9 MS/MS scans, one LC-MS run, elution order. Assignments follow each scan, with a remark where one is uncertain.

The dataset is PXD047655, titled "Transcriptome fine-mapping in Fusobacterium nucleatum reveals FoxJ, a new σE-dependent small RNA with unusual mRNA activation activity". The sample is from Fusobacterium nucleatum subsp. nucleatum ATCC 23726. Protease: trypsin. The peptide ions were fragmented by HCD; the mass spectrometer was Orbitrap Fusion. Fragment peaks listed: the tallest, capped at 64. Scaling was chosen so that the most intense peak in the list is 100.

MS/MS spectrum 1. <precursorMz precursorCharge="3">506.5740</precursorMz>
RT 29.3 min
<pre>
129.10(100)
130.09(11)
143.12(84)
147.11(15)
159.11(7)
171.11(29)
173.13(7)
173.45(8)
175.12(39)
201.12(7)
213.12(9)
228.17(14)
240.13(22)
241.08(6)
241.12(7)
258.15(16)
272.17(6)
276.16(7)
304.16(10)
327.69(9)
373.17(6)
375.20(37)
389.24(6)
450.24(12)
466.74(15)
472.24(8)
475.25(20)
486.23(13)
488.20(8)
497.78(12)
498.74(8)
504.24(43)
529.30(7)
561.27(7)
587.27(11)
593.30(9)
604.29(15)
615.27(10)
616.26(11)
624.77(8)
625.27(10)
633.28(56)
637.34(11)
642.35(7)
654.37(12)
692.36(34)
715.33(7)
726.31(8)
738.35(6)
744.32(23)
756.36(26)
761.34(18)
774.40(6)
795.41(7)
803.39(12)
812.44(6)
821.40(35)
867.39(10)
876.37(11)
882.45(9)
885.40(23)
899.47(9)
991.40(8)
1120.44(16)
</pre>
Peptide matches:
* AVVKEDN(+0.98)QEEAER (confidence 0.99)
Bond coverage: 11 of 12
Source protein: Sodium pump decarboxylase, gamma subunit (HMPREF0397_0763, D5RC28)
Organism: Fusobacterium nucleatum
Precursor neutral mass: 1516.700 Da
Residues whose order the peaks leave open: A1-V2
Ion assignments: 175.12 -> y(1)+ +R | 304.16 -> y(2)+ +E | 375.20 -> y(3)+ +A | 504.24 -> y(4)+ +E | 633.28 -> y(5)+ +E | 761.34 -> y(6)+ +Q | 876.37 -> y(7)+ +N(+0.98) | 991.40 -> y(8)+ +D | 1120.44 -> y(9)+ +E | 624.77 -> y(10)++ +K | 171.11 -> b(2)+ +AV | 642.35 -> b(6)+ | 486.23 -> y(4)-H2O+ | 615.27 -> y(5)-H2O+ | 616.26 -> y(5)-NH3+ | 744.32 -> y(6)-NH3+ | 715.33 -> y(12)-NH3++ | 498.74 -> b(9)-H2O++ | 143.12 -> a(2)+ | 228.17 -> VK internal | 240.13 -> KE-H2O internal | 258.15 -> KE internal | 373.17 -> KED internal | 472.24 -> VKED internal | 488.20 -> KEDN(+0.98) internal | 625.27 -> y(10)++ isotope

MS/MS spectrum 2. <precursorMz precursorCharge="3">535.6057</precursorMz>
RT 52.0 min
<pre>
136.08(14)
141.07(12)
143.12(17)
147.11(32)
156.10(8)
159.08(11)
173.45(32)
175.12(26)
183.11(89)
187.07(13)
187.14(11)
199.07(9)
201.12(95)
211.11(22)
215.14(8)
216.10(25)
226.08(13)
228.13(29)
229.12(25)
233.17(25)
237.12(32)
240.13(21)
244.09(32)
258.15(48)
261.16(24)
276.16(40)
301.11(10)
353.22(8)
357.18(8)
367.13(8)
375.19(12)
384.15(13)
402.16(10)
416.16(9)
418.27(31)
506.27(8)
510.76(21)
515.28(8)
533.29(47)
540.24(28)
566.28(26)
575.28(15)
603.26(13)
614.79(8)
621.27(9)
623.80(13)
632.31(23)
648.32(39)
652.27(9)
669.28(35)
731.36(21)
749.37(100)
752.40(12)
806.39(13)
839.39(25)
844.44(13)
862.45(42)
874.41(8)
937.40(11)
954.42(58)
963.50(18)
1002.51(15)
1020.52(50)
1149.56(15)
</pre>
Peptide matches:
* EVINEGTLTDDK(+14.02)EK (confidence 0.90)
Bond coverage: 12 of 13
Source protein: Autotransporter beta-domain protein (HMPREF0397_1283, D5RDJ8)
Organism: Fusobacterium nucleatum
Precursor neutral mass: 1603.795 Da
Residues whose order the peaks leave open: E1-V2
Ion assignments: 147.11 -> y(1)+ +K | 276.16 -> y(2)+ +E | 418.27 -> y(3)+ +K(+14.02) | 533.29 -> y(4)+ +D | 648.32 -> y(5)+ +D | 749.37 -> y(6)+ +T | 375.19 -> y(6)++ | 862.45 -> y(7)+ +L | 963.50 -> y(8)+ +T | 1020.52 -> y(9)+ +G | 510.76 -> y(9)++ | 1149.56 -> y(10)+ +E | 575.28 -> y(10)++ | 632.31 -> y(11)++ +N | 229.12 -> b(2)+ +EV | 258.15 -> y(2)-H2O+ | 515.28 -> y(4)-H2O+ | 731.36 -> y(6)-H2O+ | 844.44 -> y(7)-H2O+ | 1002.51 -> y(9)-H2O+ | 566.28 -> y(10)-H2O++ | 623.80 -> y(11)-NH3++ | 211.11 -> b(2)-H2O+ | 201.12 -> a(2)+ | 141.07 -> GT-H2O internal | 159.08 -> GT internal | 187.07 -> EG internal | 187.14 -> TL-CO internal | 215.14 -> TL internal | 216.10 -> NE-CO internal | 226.08 -> NE-H2O internal | 228.13 -> IN internal | 244.09 -> NE internal | 301.11 -> NEG internal | 357.18 -> INE internal | 402.16 -> NEGT internal

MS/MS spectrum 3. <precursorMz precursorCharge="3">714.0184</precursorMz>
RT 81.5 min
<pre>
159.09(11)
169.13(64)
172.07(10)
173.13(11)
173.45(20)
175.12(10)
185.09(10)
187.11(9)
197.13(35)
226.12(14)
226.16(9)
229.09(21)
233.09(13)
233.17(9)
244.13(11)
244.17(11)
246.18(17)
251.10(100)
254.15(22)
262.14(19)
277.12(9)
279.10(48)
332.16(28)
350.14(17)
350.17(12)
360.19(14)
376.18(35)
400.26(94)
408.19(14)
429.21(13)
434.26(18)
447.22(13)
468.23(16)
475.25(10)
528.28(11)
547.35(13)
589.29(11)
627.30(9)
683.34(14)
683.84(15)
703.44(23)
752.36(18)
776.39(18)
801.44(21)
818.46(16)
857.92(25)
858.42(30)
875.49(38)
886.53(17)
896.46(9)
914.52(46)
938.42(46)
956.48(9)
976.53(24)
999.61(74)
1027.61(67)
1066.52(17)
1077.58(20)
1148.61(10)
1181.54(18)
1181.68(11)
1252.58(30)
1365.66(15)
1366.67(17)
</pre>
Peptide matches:
* GGNPVYSVLADKGEYNVNDK selected as M+1 (confidence 0.99)
Bond coverage: 13 of 19
Source protein: Organic solvent tolerance-like N-terminal domain-containing protein (HMPREF0397_0632, D5RBP7)
Organism: Fusobacterium nucleatum
Precursor neutral mass: 2139.033 Da (M+1 peak)
Residues whose order the peaks leave open: G1-N3, P4-V5, S7-V8, G13-E14, D19-K20
Ion assignments: 262.14 -> y(2)+ +DK | 376.18 -> y(3)+ +N | 475.25 -> y(4)+ +V | 589.29 -> y(5)+ +N | 752.36 -> y(6)+ +Y | 938.42 -> y(8)+ +GE | 1066.52 -> y(9)+ +K | 1181.54 -> y(10)+ +D | 1252.58 -> y(11)+ +A | 1365.66 -> y(12)+ +L | 683.34 -> y(12)++ | 776.39 -> y(14)++ +SV | 857.92 -> y(15)++ +Y | 229.09 -> b(3)+ +GGN | 244.13 -> y(2)-H2O+ | 408.19 -> b(5)-NH3+ | 332.16 -> VYS-H2O internal | 350.14 -> GEY internal | 350.17 -> VYS internal | 360.19 -> PVY internal | 447.22 -> PVYS internal | 683.84 -> y(12)++ isotope | 858.42 -> y(15)++ isotope | 1366.67 -> y(12)+ isotope

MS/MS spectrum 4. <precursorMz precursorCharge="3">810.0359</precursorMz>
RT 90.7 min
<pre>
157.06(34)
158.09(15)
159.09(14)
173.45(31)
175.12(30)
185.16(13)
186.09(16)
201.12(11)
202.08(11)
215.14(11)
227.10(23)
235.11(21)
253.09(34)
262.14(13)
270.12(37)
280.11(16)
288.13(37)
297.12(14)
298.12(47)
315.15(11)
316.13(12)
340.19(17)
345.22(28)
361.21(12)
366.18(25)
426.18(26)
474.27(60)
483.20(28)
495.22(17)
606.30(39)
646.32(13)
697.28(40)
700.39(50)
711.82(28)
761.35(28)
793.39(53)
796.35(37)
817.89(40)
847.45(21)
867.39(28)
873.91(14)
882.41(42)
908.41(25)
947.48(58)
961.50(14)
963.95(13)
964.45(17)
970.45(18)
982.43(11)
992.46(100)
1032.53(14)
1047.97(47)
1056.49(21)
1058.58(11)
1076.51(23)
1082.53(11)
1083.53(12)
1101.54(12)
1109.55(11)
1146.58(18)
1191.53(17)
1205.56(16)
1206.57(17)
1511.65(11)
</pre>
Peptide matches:
* EWQGYELVNREDDFGDEGLR selected as M+1 (confidence 0.99)
Bond coverage: 13 of 19
Source protein: Phosphatidylglycerol lysyltransferase C-terminal domain-containing protein (HMPREF0397_2111, D5RFX6)
Organism: Fusobacterium nucleatum
Precursor neutral mass: 2427.086 Da (M+1 peak)
Residues whose order the peaks leave open: E1-W2, N9-D12, G15-D16, G18-L19
Ion assignments: 175.12 -> y(1)+ +R | 345.22 -> y(3)+ +GL | 474.27 -> y(4)+ +E | 646.32 -> y(6)+ +GD | 793.39 -> y(7)+ +F | 908.41 -> y(8)+ +D | 711.82 -> y(12)++ | 761.35 -> y(13)++ +V | 817.89 -> y(14)++ +L | 882.41 -> y(15)++ +E | 963.95 -> y(16)++ +Y | 992.46 -> y(17)++ +G | 1056.49 -> y(18)++ +Q | 316.13 -> b(2)+ +EW | 158.09 -> y(1)-NH3+ | 315.15 -> y(6)-NH3++ | 873.91 -> y(15)-NH3++ | 1047.97 -> y(18)-NH3++ | 298.12 -> b(2)-H2O+ | 426.18 -> b(3)-H2O+ | 483.20 -> b(4)-H2O+ | 288.13 -> a(2)+ | 186.09 -> QG internal | 159.09 -> immonium W | 964.45 -> y(16)++ isotope

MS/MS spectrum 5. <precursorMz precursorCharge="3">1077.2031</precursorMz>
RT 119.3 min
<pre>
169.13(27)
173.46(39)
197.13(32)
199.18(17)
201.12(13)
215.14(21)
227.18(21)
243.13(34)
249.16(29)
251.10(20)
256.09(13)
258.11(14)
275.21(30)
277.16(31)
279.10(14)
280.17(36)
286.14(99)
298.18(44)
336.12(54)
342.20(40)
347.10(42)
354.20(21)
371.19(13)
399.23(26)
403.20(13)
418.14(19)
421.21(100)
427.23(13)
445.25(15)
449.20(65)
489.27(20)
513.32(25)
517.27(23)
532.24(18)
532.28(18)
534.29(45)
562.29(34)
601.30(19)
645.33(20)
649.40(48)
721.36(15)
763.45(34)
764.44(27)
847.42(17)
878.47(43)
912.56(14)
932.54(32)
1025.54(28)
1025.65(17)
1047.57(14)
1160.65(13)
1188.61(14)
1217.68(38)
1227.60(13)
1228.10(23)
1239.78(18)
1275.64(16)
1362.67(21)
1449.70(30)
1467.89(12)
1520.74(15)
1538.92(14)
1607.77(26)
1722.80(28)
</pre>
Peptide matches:
* LGDYILTPVTFSSIDSASSSYFNN(+0.98)NFIKK (confidence 0.55)
* LGDYILTPVTFSSIDSASSSYFN(+0.98)NNFIKK (confidence 0.40)
Localization is not certain.
Source protein: Uncharacterized protein (HMPREF0397_0878, D5RCE3)
Organism: Fusobacterium nucleatum
Precursor neutral mass: 3228.587 Da
Ion assignments under the best match: 275.21 -> y(2)+ +KK | 649.40 -> y(5)+ +NFI | 878.47 -> y(7)+ +NN(+0.98) | 1025.54 -> y(8)+ +F | 1188.61 -> y(9)+ +Y | 1275.64 -> y(10)+ +S | 1362.67 -> y(11)+ +S | 1449.70 -> y(12)+ +S | 1520.74 -> y(13)+ +A | 1607.77 -> y(14)+ +S | 1722.80 -> y(15)+ +D | 1227.60 -> y(22)++ | 286.14 -> b(3)+ +LGD | 449.20 -> b(4)+ +Y | 562.29 -> b(5)+ +I | 421.21 -> a(4)+ | 534.29 -> a(5)+ | 280.17 -> TPV-H2O internal | 298.18 -> TPV internal | 336.12 -> GDY internal | 399.23 -> TPVT internal | 445.25 -> PVTF internal | 532.28 -> PVTFS internal | 1228.10 -> y(22)++ isotope

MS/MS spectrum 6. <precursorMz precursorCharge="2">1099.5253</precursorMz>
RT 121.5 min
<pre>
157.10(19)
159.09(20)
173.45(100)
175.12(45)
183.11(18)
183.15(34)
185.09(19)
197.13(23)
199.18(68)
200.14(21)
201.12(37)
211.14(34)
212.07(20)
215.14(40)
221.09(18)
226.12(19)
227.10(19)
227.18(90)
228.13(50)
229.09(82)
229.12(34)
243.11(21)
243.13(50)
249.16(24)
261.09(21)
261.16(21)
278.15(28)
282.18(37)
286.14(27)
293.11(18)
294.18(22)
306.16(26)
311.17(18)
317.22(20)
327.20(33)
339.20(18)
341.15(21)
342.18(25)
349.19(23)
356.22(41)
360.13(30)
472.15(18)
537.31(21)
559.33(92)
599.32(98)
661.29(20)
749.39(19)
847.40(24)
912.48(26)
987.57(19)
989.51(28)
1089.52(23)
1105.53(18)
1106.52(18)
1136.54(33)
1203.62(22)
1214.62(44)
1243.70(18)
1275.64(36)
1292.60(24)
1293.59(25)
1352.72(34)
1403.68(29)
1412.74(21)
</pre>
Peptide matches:
* NNMEMTM(+15.99)DVSLILEPIAMK selected as M+2 (confidence 0.50)
* NNMEM(+15.99)TMDVSLILEPIAMK selected as M+2 (confidence 0.15)
Localization is not certain.
Precursor neutral mass: 2197.036 Da (M+2 peak)
Ion assignments under the best match: 278.15 -> y(2)+ +MK | 349.19 -> y(3)+ +A | 559.33 -> y(5)+ +PI | 229.09 -> b(2)+ +NN | 360.13 -> b(3)+ +M | 212.07 -> b(2)-NH3+ | 472.15 -> b(4)-NH3+ | 1089.52 -> precursor-H2O++

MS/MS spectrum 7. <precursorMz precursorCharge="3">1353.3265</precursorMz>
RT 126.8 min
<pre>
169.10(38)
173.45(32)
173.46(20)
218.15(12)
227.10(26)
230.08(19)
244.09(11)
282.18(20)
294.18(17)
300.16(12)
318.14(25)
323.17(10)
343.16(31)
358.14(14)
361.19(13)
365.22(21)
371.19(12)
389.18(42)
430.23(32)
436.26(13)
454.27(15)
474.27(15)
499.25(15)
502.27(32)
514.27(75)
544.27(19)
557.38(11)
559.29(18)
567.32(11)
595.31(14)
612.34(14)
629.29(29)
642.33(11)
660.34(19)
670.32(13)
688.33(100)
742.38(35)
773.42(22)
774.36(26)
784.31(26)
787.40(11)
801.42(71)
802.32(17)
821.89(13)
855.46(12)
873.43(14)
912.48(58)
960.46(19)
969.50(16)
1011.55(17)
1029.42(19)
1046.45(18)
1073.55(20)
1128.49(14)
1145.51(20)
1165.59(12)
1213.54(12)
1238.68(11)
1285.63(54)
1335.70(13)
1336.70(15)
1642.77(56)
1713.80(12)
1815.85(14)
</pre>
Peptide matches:
* EVSNENEMLVP(+15.99)GYALGEIPAITAPEMPDLSVTENPDAK selected as M+1 (confidence 0.85)
* EVSNENEMLVPGYALGEIP(+15.99)AITAPEMPDLSVTENPDAK selected as M+1 (confidence 0.05)
Localization is not certain.
Bond coverage: 13 of 37
Source protein: OmpA family protein (HMPREF0397_0908, D5RCH3)
Organism: Fusobacterium nucleatum
Precursor neutral mass: 4056.958 Da (M+1 peak)
Residues whose order the peaks leave open: E1-E7, M8-L9, P11-T22, P24-M26, P27-D28, T32-E33, P35-D36, A37-K38
Ion assignments under the best match: 218.15 -> y(2)+ +AK | 430.23 -> y(4)+ +PD | 544.27 -> y(5)+ +N | 774.36 -> y(7)+ +TE | 873.43 -> y(8)+ +V | 960.46 -> y(9)+ +S | 1073.55 -> y(10)+ +L | 1285.63 -> y(12)+ +PD | 1642.77 -> y(15)+ +PEM | 821.89 -> y(15)++ | 1713.80 -> y(16)+ +A | 802.32 -> b(7)+ | 1046.45 -> b(9)+ +ML | 1145.51 -> b(10)+ +V | 784.31 -> b(7)-H2O+ | 1029.42 -> b(9)-NH3+ | 1128.49 -> b(10)-NH3+ | 282.18 -> IPA internal | 300.16 -> LGE internal | 358.14 -> PEM internal | 371.19 -> ALGE internal | 454.27 -> PAITA internal

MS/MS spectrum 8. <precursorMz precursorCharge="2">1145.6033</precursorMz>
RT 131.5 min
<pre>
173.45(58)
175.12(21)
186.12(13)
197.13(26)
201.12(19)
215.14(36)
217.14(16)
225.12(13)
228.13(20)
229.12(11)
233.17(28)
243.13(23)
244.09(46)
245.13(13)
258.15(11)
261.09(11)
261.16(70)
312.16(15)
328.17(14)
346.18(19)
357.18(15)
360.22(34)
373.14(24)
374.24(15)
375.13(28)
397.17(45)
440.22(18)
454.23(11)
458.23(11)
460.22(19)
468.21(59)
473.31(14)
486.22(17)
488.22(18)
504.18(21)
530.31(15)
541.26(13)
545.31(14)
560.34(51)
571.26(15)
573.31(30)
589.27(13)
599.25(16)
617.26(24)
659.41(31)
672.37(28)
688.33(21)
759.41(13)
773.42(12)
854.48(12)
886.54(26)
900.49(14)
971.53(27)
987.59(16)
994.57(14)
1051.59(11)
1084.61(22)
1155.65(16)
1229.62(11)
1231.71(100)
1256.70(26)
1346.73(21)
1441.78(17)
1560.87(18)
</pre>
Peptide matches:
* EIN(+0.98)GAMITLDPFTGGIVSIVGGK (confidence 0.85)
Bond coverage: 13 of 22
Source protein: Penicillin-binding protein, 1A family (HMPREF0397_2079, D5RFU4)
Organism: Fusobacterium nucleatum
Precursor neutral mass: 2289.192 Da
Residues whose order the peaks leave open: E1-I2, N3-A5, T8-L9, P11-F12, G14-I16, G21-K23
Ion assignments: 261.16 -> y(3)+ +GGK | 360.22 -> y(4)+ +V | 473.31 -> y(5)+ +I | 560.34 -> y(6)+ +S | 659.41 -> y(7)+ +V | 886.54 -> y(10)+ +GGI | 987.59 -> y(11)+ +T | 1231.71 -> y(13)+ +PF | 1346.73 -> y(14)+ +D | 1560.87 -> y(16)+ +TL | 243.13 -> b(2)+ +EI | 486.22 -> b(5)+ +N(+0.98)GA | 617.26 -> b(6)+ +M | 186.12 -> y(2)-H2O+ | 225.12 -> b(2)-H2O+ | 397.17 -> b(4)-H2O+ | 468.21 -> b(5)-H2O+ | 599.25 -> b(6)-H2O+ | 215.14 -> a(2)+ | 458.23 -> a(5)+ | 589.27 -> a(6)+ | 201.12 -> SI internal | 217.14 -> MI-CO internal | 228.13 -> GGI internal | 229.12 -> IN(+0.98) internal | 244.09 -> N(+0.98)GA internal | 245.13 -> MI internal | 328.17 -> MIT-H2O internal | 346.18 -> MIT internal | 357.18 -> IN(+0.98)GA internal | 375.13 -> N(+0.98)GAM internal | 460.22 -> PFTGG internal | 573.31 -> PFTGGI internal

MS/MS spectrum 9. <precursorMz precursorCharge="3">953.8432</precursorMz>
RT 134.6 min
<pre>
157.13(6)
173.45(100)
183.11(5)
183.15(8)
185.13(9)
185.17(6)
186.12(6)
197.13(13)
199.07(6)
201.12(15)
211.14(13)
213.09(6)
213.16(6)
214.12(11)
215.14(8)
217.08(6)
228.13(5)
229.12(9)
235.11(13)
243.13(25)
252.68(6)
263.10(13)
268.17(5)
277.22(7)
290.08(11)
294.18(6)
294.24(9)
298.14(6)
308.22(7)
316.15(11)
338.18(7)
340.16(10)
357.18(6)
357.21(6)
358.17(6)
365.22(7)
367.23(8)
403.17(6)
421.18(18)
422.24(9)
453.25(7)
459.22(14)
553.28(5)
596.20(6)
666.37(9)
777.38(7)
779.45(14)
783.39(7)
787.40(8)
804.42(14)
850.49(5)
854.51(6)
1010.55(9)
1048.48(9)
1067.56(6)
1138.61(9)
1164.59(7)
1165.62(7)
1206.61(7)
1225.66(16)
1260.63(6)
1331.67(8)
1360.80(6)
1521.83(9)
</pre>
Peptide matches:
* NVGSISFVPPVAGMLLASEVIKDIC(+57.02)EL selected as M+1 (confidence 0.60)
Precursor neutral mass: 2858.508 Da (M+1 peak)
Ion assignments: 421.18 -> y(3)+ +C(+57.02)EL | 777.38 -> y(6)+ +KDI | 214.12 -> b(2)+ +NV | 358.17 -> b(4)+ +GS | 804.42 -> b(8)+ | 1225.66 -> b(13)+ | 243.13 -> y(2)-H2O+ | 403.17 -> y(3)-H2O+ | 340.16 -> b(4)-H2O+ | 453.25 -> b(5)-H2O+ | 787.40 -> b(8)-NH3+ | 186.12 -> a(2)+ | 228.13 -> VAG internal | 268.17 -> PVA internal | 294.18 -> VPP internal | 298.14 -> SEV-H2O internal | 316.15 -> SEV internal | 357.21 -> IKD internal | 365.22 -> PPVA internal | 422.24 -> PPVAG internal | 553.28 -> PPVAGM internal